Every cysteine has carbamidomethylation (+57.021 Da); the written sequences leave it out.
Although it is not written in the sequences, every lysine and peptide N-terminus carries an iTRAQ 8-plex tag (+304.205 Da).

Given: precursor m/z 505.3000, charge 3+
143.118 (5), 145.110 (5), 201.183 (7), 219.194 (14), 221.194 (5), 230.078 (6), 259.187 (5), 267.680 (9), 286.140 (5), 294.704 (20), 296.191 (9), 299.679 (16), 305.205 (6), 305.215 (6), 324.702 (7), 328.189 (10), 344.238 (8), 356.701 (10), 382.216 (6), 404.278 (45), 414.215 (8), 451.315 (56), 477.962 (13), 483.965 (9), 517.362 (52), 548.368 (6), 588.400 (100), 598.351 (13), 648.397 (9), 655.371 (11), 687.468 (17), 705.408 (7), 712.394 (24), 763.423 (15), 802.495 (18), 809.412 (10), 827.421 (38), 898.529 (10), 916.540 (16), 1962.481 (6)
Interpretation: VIAVDGGM(+15.99)K
Confidence: firm, 99%
PTMs: oxidation on M8
Elemental formula: C52[13C]14H116N16[15N]2O19S
Calculated mass: 1512.8795 Da
Share of listed intensity explained: 83%
Annotated peaks: internal DGG at 230.078 | y2-CH4SO^2+ at 267.680 | internal AVD at 286.140 | y3-CH4SO^2+ at 296.191 | y2^2+ at 299.679 | whole tag at 305.215 | y4-CH4SO^2+ at 324.702 | y3^2+ at 328.189 | y4^2+ at 356.701 | y5-CH4SO^2+ at 382.216 | b1 at 404.278 | y5^2+ at 414.215 | y1 at 451.315 | precursor-CH4SO^3+ at 483.965 | b2 at 517.362 | b3 at 588.400 | y2 at 598.351 | y4-CH4SO at 648.397 | y3 at 655.371 | b4 at 687.468 | y4 at 712.394 | y5-CH4SO at 763.423 | b5 at 802.495 | y5-H2O at 809.412 | y5 at 827.421 | b7-H2O at 898.529 | b7 at 916.540

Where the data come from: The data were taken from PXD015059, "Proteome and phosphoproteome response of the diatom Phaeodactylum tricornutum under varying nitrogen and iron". The biological source of the sample is Phaeodactylum tricornutum. Conditions of this sample: material: cells; fraction: fraction 4. Tandem mass spectra were obtained on LTQ Orbitrap Velos.